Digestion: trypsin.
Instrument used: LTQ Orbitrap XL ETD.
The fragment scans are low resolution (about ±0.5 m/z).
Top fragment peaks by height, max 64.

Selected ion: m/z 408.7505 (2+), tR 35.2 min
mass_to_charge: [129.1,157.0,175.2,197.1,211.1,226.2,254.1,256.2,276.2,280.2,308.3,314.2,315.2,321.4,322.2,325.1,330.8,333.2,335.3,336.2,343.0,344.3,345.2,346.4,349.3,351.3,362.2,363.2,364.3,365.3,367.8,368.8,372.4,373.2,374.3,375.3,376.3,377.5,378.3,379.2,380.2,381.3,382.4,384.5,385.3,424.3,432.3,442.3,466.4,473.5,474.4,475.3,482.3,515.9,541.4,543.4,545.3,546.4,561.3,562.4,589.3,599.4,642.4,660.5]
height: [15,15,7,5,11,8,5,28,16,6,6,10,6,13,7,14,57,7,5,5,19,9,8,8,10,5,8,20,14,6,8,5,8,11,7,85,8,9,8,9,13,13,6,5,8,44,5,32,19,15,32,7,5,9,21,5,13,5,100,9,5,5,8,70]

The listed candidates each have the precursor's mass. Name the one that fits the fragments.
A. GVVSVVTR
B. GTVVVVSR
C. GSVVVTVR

A, that is, GVVSVVTR. Matched b and y ions stand at 14 for A, 4 for B and 9 for C.

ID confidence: firm, 99%
What each peak is:
- a2, 129.1
- b2, 157.0
- y1, 175.2
- b3, 256.2
- y2, 276.2
- y6(2+), 330.8
- y3, 375.3
- y3 iso1, 376.3
- b5-H2O, 424.3
- b5, 442.3
- y4, 474.4
- y4 iso1, 475.3
- b6, 541.4
- y5-H2O, 543.4
- y5, 561.3
- y5 iso1, 562.4
- b7, 642.4
- y6, 660.5